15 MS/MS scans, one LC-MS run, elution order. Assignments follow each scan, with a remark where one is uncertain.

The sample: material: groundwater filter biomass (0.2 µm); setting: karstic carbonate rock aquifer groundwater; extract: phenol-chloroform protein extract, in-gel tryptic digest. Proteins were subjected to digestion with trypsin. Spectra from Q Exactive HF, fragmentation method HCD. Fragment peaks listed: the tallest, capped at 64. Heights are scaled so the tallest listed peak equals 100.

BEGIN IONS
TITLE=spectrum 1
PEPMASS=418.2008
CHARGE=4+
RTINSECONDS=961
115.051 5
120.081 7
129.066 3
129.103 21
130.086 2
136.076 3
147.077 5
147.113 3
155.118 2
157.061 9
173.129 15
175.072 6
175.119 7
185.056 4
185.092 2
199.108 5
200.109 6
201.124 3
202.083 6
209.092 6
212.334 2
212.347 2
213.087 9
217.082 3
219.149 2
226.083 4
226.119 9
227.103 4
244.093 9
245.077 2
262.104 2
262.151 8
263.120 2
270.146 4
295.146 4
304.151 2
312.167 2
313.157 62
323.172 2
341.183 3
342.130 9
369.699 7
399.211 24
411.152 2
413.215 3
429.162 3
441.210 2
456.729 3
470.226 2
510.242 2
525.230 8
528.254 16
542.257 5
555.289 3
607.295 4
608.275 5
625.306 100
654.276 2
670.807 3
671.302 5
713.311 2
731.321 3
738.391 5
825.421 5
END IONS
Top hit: SNKPDESSSLPEHSR
Est. probability: 0.75
Competing matches: another sequence or form, probability 0.25
Peak assignments: 147.077 -> int(SS-CO) | 157.061 -> int(SS-H2O) | 173.129 -> int(SL-CO) | 175.072 -> int(SS) | 175.119 -> y1 | 185.056 -> b2-NH3 | 185.092 -> int(PD-CO) | 199.108 -> int(PE-CO) | 200.109 -> y3 2+ | 201.124 -> int(SL) | 202.083 -> b2 | 209.092 -> int(PE-H2O) | 213.087 -> int(PD) | 217.082 -> int(ES) | 227.103 -> int(PE) | 244.093 -> int(SSS-H2O) | 245.077 -> int(DE) | 262.104 -> int(SSS) | 262.151 -> y2 | 263.120 -> b5-NH3 2+ | 304.151 -> y5-H2O 2+ | 312.167 -> b3-H2O | 313.157 -> y5 2+ | 341.183 -> int(KPD) | 342.130 -> int(PDE) | 369.699 -> y6 2+ | 399.211 -> y3 | 413.215 -> y7 2+ | 429.162 -> int(PDES) | 456.729 -> y8 2+ | 470.226 -> int(KPDE) | 510.242 -> y4-H2O | 525.230 -> b5-NH3 | 528.254 -> y4 | 542.257 -> b5 | 607.295 -> y5-H2O | 608.275 -> y5-NH3 | 625.306 -> y5 | 654.276 -> b6-NH3 | 670.807 -> y12 2+ | 671.302 -> b6 | 738.391 -> y6 | 825.421 -> y7

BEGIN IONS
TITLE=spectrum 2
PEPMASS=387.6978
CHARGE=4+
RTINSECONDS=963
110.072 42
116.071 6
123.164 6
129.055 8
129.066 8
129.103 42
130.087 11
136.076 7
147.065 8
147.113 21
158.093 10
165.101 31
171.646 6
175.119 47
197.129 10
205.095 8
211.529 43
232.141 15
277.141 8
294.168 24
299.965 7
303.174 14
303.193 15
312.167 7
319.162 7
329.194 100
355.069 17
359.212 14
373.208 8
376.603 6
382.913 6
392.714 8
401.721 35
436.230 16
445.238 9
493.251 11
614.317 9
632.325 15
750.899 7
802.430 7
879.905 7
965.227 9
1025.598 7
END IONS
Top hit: HRPPGSIGSNTDPGR
Est. probability: 0.99
Competing matches: -
Modified residues: none
Theoretical neutral mass: 1546.7601 Da
Order taken from the database: H1-R2, P3-S6, N10-D12
Peak assignments: 110.072 -> immonium H | 158.093 -> y1-NH3 | 165.101 -> y3 2+ | 175.119 -> y1 | 232.141 -> y2 | 277.141 -> b2-NH3 | 294.168 -> b2 | 312.167 -> y3-NH3 | 329.194 -> y3 | 373.208 -> b7 2+ | 392.714 -> b8-H2O 2+ | 401.721 -> b8 2+ | 436.230 -> b9-H2O 2+ | 445.238 -> b9 2+ | 493.251 -> b10-H2O 2+ | 614.317 -> b6-H2O | 632.325 -> b6 | 802.430 -> b8

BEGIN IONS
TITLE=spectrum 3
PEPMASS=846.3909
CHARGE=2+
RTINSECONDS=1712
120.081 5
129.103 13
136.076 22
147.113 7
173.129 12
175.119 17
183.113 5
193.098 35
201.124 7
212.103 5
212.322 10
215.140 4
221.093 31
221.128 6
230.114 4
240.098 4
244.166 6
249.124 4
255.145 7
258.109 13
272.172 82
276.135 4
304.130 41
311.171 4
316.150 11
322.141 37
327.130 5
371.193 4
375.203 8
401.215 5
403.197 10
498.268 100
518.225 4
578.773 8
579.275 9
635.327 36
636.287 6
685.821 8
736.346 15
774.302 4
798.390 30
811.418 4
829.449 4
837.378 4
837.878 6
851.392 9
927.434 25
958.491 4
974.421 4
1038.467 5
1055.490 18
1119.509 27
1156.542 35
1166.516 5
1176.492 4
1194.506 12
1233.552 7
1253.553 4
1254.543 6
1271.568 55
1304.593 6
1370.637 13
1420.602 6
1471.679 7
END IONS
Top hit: GM[Oxidation]TSDKQEYHPEPR at M+1
Est. probability: 0.90
Competing matches: -
Modified residues: oxidation on M2
Theoretical neutral mass: 1689.7417 Da
Order taken from the database: G1-K6
Peak assignments: 136.076 -> immonium Y | 175.119 -> y1 | 255.145 -> y2-NH3 | 272.172 -> y2 | 401.215 -> y3 | 498.268 -> y4 | 635.327 -> y5 | 798.390 -> y6 | 927.434 -> y7 | 1038.467 -> y8-NH3 | 1055.490 -> y8

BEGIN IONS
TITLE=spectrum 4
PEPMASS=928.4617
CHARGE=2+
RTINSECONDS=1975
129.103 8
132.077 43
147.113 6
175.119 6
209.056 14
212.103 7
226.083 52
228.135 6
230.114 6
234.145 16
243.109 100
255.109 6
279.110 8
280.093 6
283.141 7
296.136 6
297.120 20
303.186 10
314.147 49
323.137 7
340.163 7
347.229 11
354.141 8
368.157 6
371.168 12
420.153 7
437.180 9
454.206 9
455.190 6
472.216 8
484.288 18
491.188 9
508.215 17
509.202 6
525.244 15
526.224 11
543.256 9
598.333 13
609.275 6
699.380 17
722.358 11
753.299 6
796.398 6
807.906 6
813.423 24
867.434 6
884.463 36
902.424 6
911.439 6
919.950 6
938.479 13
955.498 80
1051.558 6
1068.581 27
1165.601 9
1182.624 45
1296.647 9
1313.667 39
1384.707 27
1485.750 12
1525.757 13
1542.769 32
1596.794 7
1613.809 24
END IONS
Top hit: QNAGLISEALAGGPGDLDGT
Est. probability: 0.70
Competing matches: another sequence or form, probability 0.30
Peak assignments: 212.103 -> int(GGP) | 226.083 -> b2-NH3 | 243.109 -> b2 | 283.141 -> int(AGGP) | 296.136 -> b3-H2O | 297.120 -> b3-NH3 | 314.147 -> b3 | 354.141 -> b4-NH3 | 371.168 -> b4 | 796.398 -> b8-NH3 | 813.423 -> b8 | 867.434 -> b9-NH3 | 884.463 -> b9 | 919.950 -> prec-NH3 2+ | 1051.558 -> b11-NH3 | 1068.581 -> b11 | 1165.601 -> b13-NH3 | 1182.624 -> b13 | 1485.750 -> y16 | 1542.769 -> y17 | 1613.809 -> y18

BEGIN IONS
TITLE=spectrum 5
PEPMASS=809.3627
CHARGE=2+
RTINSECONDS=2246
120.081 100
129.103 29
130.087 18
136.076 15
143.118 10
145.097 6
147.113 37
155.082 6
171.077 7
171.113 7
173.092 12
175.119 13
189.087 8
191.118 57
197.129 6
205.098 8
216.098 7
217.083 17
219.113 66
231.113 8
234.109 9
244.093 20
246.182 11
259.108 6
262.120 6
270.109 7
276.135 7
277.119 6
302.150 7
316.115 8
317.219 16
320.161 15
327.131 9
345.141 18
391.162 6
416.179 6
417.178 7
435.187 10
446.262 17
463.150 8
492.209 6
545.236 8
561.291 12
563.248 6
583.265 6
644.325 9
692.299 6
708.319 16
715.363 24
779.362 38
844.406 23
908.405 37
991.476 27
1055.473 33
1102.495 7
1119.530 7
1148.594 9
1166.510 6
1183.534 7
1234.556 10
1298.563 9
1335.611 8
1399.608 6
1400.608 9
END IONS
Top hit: FATDQFEAM[Oxidation]DEAVK
Est. probability: 0.75
Competing matches: another sequence or form, probability 0.25
Peak assignments: 120.081 -> immonium F | 129.103 -> y1-H2O | 130.087 -> y1-NH3 | 143.118 -> int(AV-CO) | 145.097 -> int(AT-CO) | 147.113 -> y1 | 155.082 -> int(AT-H2O) | 171.113 -> int(AV) | 173.092 -> int(AT) | 189.087 -> int(TD-CO) | 191.118 -> a2 | 216.098 -> int(DQ-CO) | 217.083 -> int(TD) | 219.113 -> b2 | 244.093 -> int(DQ) | 246.182 -> y2 | 259.108 -> int(FE-H2O) | 276.135 -> int(QF) | 277.119 -> int(FE) | 302.150 -> b3-H2O | 316.115 -> int(DEA) | 317.219 -> y3 | 320.161 -> b3 | 327.131 -> int(TDQ-H2O) | 345.141 -> int(TDQ) | 391.162 -> int(DQF) | 416.179 -> int(ATDQ) | 417.178 -> b4-H2O | 435.187 -> b4 | 446.262 -> y4 | 463.150 -> int(EAM[Oxidation]D) | 492.209 -> int(TDQF) | 545.236 -> b5-H2O | 561.291 -> y5 | 563.248 -> b5 | 583.265 -> y10-H2O 2+ | 644.325 -> y6-CH4SO | 692.299 -> b6-H2O | 708.319 -> y6 | 715.363 -> y7-CH4SO | 779.362 -> y7 | 844.406 -> y8-CH4SO | 908.405 -> y8 | 991.476 -> y9-CH4SO | 1055.473 -> y9 | 1119.530 -> y10-CH4SO | 1166.510 -> y10-NH3 | 1183.534 -> y10 | 1234.556 -> y11-CH4SO | 1298.563 -> y11 | 1335.611 -> y12-CH4SO | 1399.608 -> y12 | 1400.608 -> y12 13C

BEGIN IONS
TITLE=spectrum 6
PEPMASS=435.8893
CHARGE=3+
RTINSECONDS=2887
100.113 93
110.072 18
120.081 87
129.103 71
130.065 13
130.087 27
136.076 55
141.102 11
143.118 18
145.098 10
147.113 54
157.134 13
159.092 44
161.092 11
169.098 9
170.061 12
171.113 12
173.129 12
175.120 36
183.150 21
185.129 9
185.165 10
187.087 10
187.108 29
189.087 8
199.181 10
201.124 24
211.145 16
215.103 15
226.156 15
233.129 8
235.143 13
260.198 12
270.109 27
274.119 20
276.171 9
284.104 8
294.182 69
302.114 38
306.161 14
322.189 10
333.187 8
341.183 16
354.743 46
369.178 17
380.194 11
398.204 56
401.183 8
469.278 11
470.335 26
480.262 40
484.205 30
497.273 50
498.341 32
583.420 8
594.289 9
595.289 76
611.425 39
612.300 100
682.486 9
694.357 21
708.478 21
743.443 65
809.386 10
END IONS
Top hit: KPGDVDVDWFK
Est. probability: 0.75
Competing matches: another sequence or form, probability 0.25
Peak assignments: 120.081 -> immonium F | 129.103 -> y1-H2O | 130.087 -> y1-NH3 | 147.113 -> y1 | 159.092 -> immonium W | 226.156 -> b2 | 270.109 -> int(PGD) | 276.171 -> y2-H2O | 294.182 -> y2 | 369.178 -> int(PGDV) | 380.194 -> b4-H2O | 398.204 -> b4 | 401.183 -> int(VDW) | 469.278 -> a5 | 480.262 -> y3 | 484.205 -> int(PGDVD) | 497.273 -> b5 | 594.289 -> b6-H2O | 595.289 -> y4 | 612.300 -> b6 | 694.357 -> y5 | 809.386 -> y6

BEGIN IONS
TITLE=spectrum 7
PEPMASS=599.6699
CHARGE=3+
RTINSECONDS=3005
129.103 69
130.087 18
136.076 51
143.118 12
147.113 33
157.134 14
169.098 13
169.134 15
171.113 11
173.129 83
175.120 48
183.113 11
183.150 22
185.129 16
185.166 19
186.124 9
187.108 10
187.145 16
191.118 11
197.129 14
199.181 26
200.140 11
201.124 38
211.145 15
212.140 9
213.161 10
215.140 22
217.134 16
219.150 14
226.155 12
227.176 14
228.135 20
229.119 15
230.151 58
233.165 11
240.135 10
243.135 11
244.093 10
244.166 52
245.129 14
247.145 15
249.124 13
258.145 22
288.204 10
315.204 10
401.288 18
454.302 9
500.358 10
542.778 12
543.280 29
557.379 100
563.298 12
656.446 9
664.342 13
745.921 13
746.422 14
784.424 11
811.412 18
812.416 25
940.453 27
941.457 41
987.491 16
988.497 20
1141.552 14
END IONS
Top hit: KLLDQGQ[Deamidated]AGDNVGVLLR
Est. probability: 0.50
Competing matches: KLLDQ[Deamidated]GQAGDNVGVLLR, probability 0.40
Same sequence; the site is what is uncertain.
Peak assignments (best match): 169.134 -> b3-H2O 2+ | 175.120 -> y1 | 288.204 -> y2 | 401.288 -> y3 | 500.358 -> y4 | 557.379 -> y5 | 563.298 -> y11-NH3 2+ | 656.446 -> y6 | 784.424 -> b7 | 1141.552 -> b11

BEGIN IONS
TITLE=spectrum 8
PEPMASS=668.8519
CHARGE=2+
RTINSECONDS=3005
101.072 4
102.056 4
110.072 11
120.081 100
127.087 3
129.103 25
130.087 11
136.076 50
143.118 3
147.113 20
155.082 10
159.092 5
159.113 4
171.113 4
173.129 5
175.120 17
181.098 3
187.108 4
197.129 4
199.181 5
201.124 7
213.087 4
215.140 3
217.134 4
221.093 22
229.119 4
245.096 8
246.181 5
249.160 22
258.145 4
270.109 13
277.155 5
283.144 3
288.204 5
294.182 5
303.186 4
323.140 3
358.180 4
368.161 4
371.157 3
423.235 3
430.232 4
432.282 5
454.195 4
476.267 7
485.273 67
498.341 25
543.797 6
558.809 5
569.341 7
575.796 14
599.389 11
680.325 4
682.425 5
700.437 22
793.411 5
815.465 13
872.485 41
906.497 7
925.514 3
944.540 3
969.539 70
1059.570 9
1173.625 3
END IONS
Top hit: YGFPGDTTPIIR
Est. probability: 0.75
Competing matches: another sequence or form, probability 0.25
Peak assignments: 120.081 -> immonium F | 127.087 -> int(PG-CO) | 136.076 -> immonium Y | 155.082 -> int(PG) | 175.120 -> y1 | 221.093 -> b2 | 270.109 -> int(PGD) | 288.204 -> y2 | 368.161 -> b3 | 371.157 -> int(PGDT) | 476.267 -> y9-H2O 2+ | 485.273 -> y9 2+ | 498.341 -> y4 | 558.809 -> y10 2+ | 599.389 -> y5 | 682.425 -> y6-H2O | 700.437 -> y6 | 815.465 -> y7 | 872.485 -> y8 | 969.539 -> y9 | 1173.625 -> y11

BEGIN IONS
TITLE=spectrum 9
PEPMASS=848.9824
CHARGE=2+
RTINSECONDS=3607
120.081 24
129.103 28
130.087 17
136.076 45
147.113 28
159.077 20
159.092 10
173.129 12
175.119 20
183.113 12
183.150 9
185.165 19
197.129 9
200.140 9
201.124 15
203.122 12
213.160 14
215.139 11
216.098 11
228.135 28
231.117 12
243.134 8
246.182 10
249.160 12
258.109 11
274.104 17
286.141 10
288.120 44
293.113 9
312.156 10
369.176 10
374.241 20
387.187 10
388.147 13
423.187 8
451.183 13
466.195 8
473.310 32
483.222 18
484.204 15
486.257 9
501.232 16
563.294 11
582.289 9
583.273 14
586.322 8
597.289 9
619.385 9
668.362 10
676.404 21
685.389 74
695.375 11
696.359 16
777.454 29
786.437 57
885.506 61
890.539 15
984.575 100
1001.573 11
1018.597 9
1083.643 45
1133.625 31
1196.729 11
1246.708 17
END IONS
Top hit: LNTGDLVVVTPDVGGIK
Est. probability: 0.99
Competing matches: -
Modified residues: none
Theoretical neutral mass: 1695.9407 Da
Order taken from the database: L1-N2, T3-D5, P11-D12, G14-I16
Peak assignments: 129.103 -> y1-H2O | 130.087 -> y1-NH3 | 147.113 -> y1 | 159.077 -> int(TG) | 173.129 -> int(VT-CO) | 183.113 -> int(VT-H2O) | 185.165 -> int(LV-CO) | 200.140 -> a2 | 201.124 -> int(VT) | 213.160 -> int(LV) | 216.098 -> int(NT) | 228.135 -> b2 | 274.104 -> int(TGD) | 286.141 -> int(GDL) | 312.156 -> b3-NH3 | 369.176 -> b4-NH3 | 374.241 -> y4 | 387.187 -> int(TGDL) | 388.147 -> int(NTGD) | 473.310 -> y5 | 483.222 -> b5-H2O | 484.204 -> b5-NH3 | 501.232 -> b5 | 597.289 -> b6-NH3 | 668.362 -> y7-NH3 | 685.389 -> y7 | 695.375 -> b7-H2O | 696.359 -> b7-NH3 | 786.437 -> y8 | 885.506 -> y9 | 984.575 -> y10 | 1083.643 -> y11 | 1196.729 -> y12

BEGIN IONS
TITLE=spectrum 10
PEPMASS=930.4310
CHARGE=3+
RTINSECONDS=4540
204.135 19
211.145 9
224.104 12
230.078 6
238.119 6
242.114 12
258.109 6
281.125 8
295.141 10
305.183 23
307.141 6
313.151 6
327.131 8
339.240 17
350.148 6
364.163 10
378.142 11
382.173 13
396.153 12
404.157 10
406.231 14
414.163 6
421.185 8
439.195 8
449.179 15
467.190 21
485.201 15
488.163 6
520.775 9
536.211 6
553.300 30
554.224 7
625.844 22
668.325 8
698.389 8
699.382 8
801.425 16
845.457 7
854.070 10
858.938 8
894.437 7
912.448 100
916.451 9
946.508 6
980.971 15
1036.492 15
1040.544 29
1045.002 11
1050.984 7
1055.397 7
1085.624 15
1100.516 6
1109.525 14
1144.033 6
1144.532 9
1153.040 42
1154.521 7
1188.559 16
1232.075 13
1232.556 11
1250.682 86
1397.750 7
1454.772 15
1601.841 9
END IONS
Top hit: unknown

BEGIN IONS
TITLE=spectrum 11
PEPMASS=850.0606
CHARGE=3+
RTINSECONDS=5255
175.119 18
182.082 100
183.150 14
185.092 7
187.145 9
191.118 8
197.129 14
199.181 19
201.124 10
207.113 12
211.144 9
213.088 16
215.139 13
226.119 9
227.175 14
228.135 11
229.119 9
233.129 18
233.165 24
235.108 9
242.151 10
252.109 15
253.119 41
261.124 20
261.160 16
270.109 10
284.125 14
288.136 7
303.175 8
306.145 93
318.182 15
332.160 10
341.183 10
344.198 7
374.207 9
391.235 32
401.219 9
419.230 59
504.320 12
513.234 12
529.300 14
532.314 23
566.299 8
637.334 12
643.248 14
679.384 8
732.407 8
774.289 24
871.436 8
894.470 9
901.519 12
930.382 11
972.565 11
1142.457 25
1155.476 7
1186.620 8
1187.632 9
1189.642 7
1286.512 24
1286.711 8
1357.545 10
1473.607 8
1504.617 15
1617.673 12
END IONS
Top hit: TGFIIFAGSPDGVMDEFHNPYAY
Est. probability: 0.90
Competing matches: -
Modified residues: none
Theoretical neutral mass: 2547.1417 Da
Order taken from the database: T1-F3, A7-S9, P10-V13, D15-N19, P20-Y21
Peak assignments: 182.082 -> y1 | 235.108 -> y2-H2O | 253.119 -> y2 | 270.109 -> int(PDG) | 288.136 -> b3-H2O | 306.145 -> b3 | 318.182 -> int(GFI) | 332.160 -> int(PYA) | 391.235 -> a4 | 401.219 -> b4-H2O | 419.230 -> b4 | 504.320 -> a5 | 513.234 -> y4 | 532.314 -> b5 | 679.384 -> b6 | 732.407 -> b7-H2O | 894.470 -> b9 | 1155.476 -> y9 | 1286.512 -> y10

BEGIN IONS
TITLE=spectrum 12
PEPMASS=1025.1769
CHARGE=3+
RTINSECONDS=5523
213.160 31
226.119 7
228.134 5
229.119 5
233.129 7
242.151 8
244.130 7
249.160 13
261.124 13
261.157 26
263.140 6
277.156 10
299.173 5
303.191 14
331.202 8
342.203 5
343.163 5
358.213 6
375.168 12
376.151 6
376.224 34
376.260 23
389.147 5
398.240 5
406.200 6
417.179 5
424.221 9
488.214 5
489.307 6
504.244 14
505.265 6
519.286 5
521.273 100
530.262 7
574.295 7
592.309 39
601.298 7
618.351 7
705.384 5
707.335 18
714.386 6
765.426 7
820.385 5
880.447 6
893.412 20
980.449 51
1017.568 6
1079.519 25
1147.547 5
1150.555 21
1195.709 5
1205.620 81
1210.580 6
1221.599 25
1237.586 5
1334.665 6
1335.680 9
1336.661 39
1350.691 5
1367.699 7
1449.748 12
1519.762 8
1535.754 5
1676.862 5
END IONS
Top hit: LVFVESPYM[Oxidation]NWGVGQLASVSWDAPYNK
Est. probability: 0.80
Competing matches: another sequence or form, probability 0.20
Peak assignments: 213.160 -> b2 | 229.119 -> int(VE) | 233.129 -> int(PY-CO) | 242.151 -> int(QL) | 244.130 -> y2-NH3 | 261.124 -> int(PY) | 261.157 -> y2 | 299.173 -> int(GQL) | 375.168 -> int(PYN) | 389.147 -> int(SWD) | 398.240 -> int(VGQL) | 424.221 -> y3 | 488.214 -> int(VSWD) | 504.244 -> y4-NH3 | 521.273 -> y4 | 592.309 -> y5 | 707.335 -> y6 | 893.412 -> y7 | 980.449 -> y8 | 1079.519 -> y9 | 1237.586 -> y11 | 1535.754 -> y14

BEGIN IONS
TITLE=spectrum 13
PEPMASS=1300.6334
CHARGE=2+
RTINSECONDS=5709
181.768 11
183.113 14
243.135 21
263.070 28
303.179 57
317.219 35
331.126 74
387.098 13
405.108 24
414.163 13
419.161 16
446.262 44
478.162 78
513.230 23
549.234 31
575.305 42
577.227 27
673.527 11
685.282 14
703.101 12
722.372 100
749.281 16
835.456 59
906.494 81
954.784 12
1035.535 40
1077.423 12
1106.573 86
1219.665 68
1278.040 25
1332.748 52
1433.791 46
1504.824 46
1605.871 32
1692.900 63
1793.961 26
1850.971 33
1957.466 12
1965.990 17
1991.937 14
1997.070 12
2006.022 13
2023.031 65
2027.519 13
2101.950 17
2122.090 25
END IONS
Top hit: TNDM[Oxidation]VGDGTSTATLLAEAIFEEGLK at M+1
Est. probability: 0.99
Competing matches: -
Modified residues: oxidation on M4
Theoretical neutral mass: 2598.2371 Da
Order taken from the database: T1-D3, G23-K25
Peak assignments: 263.070 -> int(DM[Oxidation]) | 317.219 -> y3 | 331.126 -> b3 | 414.163 -> b4-CH4SO | 419.161 -> int(DM[Oxidation]VG) | 446.262 -> y4 | 478.162 -> b4 | 513.230 -> b5-CH4SO | 549.234 -> a5 | 575.305 -> y5 | 577.227 -> b5 | 685.282 -> b7-CH4SO | 722.372 -> y6 | 749.281 -> b7 | 835.456 -> y7 | 906.494 -> y8 | 1035.535 -> y9 | 1077.423 -> b11-H2O | 1106.573 -> y10 | 1219.665 -> y11 | 1332.748 -> y12 | 1433.791 -> y13 | 1504.824 -> y14 | 1605.871 -> y15 | 1692.900 -> y16 | 1793.961 -> y17 | 1850.971 -> y18 | 1965.990 -> y19 | 2006.022 -> y20-NH3 | 2023.031 -> y20 | 2122.090 -> y21

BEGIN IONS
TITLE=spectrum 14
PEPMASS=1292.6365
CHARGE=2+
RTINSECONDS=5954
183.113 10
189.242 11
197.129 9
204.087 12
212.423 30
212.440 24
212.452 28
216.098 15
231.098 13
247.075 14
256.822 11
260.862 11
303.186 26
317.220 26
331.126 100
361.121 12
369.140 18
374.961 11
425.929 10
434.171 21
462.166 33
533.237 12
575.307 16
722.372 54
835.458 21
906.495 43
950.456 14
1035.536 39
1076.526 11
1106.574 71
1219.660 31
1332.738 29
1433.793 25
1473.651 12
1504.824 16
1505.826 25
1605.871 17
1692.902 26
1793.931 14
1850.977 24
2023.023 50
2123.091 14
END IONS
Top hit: TNDMVGDGTSTATLLAEAIFEEGLK at M+1
Est. probability: 0.99
Competing matches: -
Modified residues: none
Theoretical neutral mass: 2582.2422 Da
Order taken from the database: T1-N2, G6-D7, G8-T9, G23-K25
Peak assignments: 216.098 -> b2 | 247.075 -> int(DM) | 317.220 -> y3 | 331.126 -> b3 | 361.121 -> int(NDM) | 434.171 -> a4 | 462.166 -> b4 | 575.307 -> y5 | 722.372 -> y6 | 835.458 -> y7 | 906.495 -> y8 | 1035.536 -> y9 | 1106.574 -> y10 | 1219.660 -> y11 | 1332.738 -> y12 | 1433.793 -> y13 | 1504.824 -> y14 | 1505.826 -> y14 13C | 1605.871 -> y15 | 1692.902 -> y16 | 1850.977 -> y18 | 2023.023 -> y20

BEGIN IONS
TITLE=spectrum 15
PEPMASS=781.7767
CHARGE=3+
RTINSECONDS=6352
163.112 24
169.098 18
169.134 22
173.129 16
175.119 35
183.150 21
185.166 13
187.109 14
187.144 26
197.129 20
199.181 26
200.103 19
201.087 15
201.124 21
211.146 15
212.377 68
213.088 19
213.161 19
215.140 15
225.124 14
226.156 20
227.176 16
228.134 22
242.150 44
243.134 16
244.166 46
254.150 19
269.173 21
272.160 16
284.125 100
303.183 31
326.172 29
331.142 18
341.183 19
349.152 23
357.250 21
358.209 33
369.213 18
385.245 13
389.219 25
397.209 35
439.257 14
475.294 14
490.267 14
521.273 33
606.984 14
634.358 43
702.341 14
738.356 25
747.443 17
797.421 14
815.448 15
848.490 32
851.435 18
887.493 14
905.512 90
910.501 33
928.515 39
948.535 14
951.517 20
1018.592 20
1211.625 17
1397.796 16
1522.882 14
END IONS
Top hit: IQFTPDLLPADLIGTLIYNPK at M+1
Est. probability: 0.99
Competing matches: -
Modified residues: none
Theoretical neutral mass: 2341.2933 Da
Order taken from the database: I1-Q2, P5-D6, P9-D11, P20-K21
Peak assignments: 225.124 -> b2-NH3 | 226.156 -> y2-H2O | 242.150 -> b2 | 244.166 -> y2 | 254.150 -> int(IGT-H2O) | 272.160 -> int(IGT) | 284.125 -> int(PAD) | 326.172 -> int(PDL) | 341.183 -> y3-NH3 | 358.209 -> y3 | 385.245 -> int(LIGT) | 389.219 -> b3 | 397.209 -> int(LPAD) | 439.257 -> int(PDLL) | 490.267 -> b4 | 521.273 -> y4 | 634.358 -> y5 | 702.341 -> b6 | 747.443 -> y6 | 797.421 -> b7-H2O | 848.490 -> y7 | 887.493 -> y8-H2O | 905.512 -> y8 | 910.501 -> b8-H2O | 928.515 -> b8 | 1018.592 -> y9 | 1211.625 -> b11